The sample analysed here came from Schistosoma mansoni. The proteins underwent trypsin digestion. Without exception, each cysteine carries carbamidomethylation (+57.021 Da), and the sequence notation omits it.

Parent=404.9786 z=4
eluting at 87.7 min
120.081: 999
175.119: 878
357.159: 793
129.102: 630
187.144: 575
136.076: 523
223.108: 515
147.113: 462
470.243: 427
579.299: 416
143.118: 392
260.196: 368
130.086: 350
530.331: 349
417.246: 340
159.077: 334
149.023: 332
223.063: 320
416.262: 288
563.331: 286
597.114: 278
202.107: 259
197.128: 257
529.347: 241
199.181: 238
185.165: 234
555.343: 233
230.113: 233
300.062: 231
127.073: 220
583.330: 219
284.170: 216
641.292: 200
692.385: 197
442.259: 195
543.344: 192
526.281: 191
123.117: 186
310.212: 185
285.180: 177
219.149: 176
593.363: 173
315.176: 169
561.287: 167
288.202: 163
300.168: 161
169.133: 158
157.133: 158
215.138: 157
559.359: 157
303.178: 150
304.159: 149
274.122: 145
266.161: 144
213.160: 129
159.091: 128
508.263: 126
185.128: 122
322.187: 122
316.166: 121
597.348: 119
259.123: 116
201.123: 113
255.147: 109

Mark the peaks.
147.113 = y1; 284.170 = y2; 508.263 = y4; 579.299 = y5; 692.385 = y6; 255.147 = y7^3+; 357.159 = b3; 470.243 = b4; 583.330 = b5; 129.102 = y1-18; 130.086 = y1-17; 266.161 = y2-18; 561.287 = y5-18; 230.113 = internal-TGA; 310.212 = internal-PVL

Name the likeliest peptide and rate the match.
- CPVLLITGALASHHK [0.99]

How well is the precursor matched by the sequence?
By calculation the m/z is 404.9790, which means an error of -0.9 ppm.

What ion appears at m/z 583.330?
The ion at m/z 583.330 is b5, corresponding to the first 5 residues (CPVLL), charge 1+.

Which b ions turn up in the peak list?
b3, b4 and b5.